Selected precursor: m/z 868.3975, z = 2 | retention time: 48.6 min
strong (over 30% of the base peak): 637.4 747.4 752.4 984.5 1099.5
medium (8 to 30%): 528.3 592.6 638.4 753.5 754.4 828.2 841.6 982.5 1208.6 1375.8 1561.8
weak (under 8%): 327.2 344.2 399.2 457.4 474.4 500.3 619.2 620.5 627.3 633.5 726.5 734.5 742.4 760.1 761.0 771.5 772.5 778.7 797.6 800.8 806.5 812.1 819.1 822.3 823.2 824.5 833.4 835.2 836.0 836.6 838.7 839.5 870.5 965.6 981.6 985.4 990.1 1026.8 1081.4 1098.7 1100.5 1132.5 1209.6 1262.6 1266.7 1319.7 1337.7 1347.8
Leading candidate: IEREPEDN[Deamidated]DYLWR 99%
Formula: C76H110N20O27 | Calculated mass: 1734.7849 Da | Matched intensity: 74% | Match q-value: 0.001 | Protein match: Anion exchange protein (Slc4a4, E9Q8N8) | Protein's organism: Mus musculus | Precursor neutral mass: 1734.780 Da | Residues whose order the peaks leave open: P5-E6, D7-N8
Fragment annotation:
m/z 344.2: y2-NH3
m/z 399.2: b3
m/z 457.4: y3-NH3
m/z 474.4: y3
m/z 500.3: a4
m/z 528.3: b4
m/z 620.5: y4-NH3
m/z 637.4: y4
m/z 638.4: y4 isotope
m/z 726.5: a6
m/z 734.5: y5-H2O
m/z 747.4: y11^2
m/z 752.4: y5
m/z 753.5: y5 isotope
m/z 754.4: b6
m/z 812.1: y12^2
m/z 841.6: a7
m/z 965.6: y7-NH3
m/z 982.5: y7
m/z 984.5: b8
m/z 985.4: b8 isotope
m/z 1099.5: b9
m/z 1100.5: b9 isotope
m/z 1208.6: y9
m/z 1209.6: y9 isotope
m/z 1262.6: b10
m/z 1337.7: y10
m/z 1375.8: b11
m/z 1561.8: b12

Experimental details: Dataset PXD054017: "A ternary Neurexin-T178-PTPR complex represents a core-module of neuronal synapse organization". The study's record names Mus musculus and Rattus norvegicus. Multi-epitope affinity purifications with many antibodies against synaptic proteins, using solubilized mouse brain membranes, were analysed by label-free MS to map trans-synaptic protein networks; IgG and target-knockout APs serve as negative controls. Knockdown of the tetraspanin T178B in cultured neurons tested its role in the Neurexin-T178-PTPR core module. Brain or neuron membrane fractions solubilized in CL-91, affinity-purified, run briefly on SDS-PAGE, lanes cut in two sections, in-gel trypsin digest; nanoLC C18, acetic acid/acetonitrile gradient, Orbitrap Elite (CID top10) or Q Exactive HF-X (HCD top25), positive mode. Proteins were digested with trypsin. Frag. method: CID. The fragment scans are low resolution (about ±0.5 m/z).